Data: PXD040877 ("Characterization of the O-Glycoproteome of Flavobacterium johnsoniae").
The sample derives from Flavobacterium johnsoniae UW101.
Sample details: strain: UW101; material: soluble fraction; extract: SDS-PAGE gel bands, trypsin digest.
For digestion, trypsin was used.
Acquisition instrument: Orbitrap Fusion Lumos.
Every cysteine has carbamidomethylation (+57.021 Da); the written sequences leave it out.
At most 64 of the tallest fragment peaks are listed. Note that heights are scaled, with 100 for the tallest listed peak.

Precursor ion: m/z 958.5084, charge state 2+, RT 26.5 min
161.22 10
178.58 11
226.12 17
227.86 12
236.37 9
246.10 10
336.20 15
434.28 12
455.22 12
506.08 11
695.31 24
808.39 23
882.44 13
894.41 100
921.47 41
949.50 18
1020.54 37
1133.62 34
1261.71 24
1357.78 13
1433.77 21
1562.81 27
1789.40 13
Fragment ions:
mz,ion
695.31,y6
808.39,y7 +L
921.47,y8 +I
1020.54,y9 +V
1133.62,y10 +I
1261.71,y11 +K
1433.77,y13 +GD
1562.81,y14 +E
336.20,b3-H2O
949.50,precursor-H2O++
226.12,internal-PQ
Putative peptide: KPQEGDKIVILGGENYR (99%)
Mods: none
Monoisotopic mass: 1915.0163 Da
Precursor error: -7.3 ppm
Intensity explained: 55%
Bond coverage: 8 of 16
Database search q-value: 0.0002
Measured neutral mass: 1915.002 Da